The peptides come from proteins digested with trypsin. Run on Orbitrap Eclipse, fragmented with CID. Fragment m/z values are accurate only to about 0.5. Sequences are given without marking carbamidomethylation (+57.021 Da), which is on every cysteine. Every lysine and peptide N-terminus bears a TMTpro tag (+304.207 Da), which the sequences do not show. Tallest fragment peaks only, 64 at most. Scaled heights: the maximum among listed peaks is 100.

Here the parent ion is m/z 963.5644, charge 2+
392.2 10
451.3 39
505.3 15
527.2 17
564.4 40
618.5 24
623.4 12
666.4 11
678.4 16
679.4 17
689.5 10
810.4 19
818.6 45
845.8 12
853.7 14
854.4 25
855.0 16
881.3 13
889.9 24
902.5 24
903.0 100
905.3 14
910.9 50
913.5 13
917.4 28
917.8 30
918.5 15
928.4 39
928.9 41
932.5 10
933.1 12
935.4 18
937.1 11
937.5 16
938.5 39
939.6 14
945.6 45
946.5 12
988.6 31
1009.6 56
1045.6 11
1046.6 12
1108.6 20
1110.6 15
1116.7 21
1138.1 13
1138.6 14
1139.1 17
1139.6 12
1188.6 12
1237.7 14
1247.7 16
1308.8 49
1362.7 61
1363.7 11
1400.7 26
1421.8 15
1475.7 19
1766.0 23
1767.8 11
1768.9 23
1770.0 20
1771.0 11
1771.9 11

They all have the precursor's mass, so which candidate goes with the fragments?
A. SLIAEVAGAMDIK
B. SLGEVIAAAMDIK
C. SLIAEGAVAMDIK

The answer is A, SLIAEVAGAMDIK. Ion matches (b and y): 23 for A, 14 for B and 20 for C.

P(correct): 0.99
Fragment annotation: y1 = 451.3 | y2 = 564.4 | y3 = 679.4 | y4 = 810.4 | y6 = 938.5 | y7 = 1009.6 | y8 = 1108.6 | y9 = 1237.7 | y10 = 1308.8 | y11 = 1421.8 | b1 = 392.2 | b2 = 505.3 | b3 = 618.5 | b4 = 689.5 | b5 = 818.6 | b7 = 988.6 | b8 = 1045.6 | b9 = 1116.7 | b10 = 1247.7 | b11 = 1362.7 | b12 = 1475.7 | y6 iso1 = 939.6 | b11 iso1 = 1363.7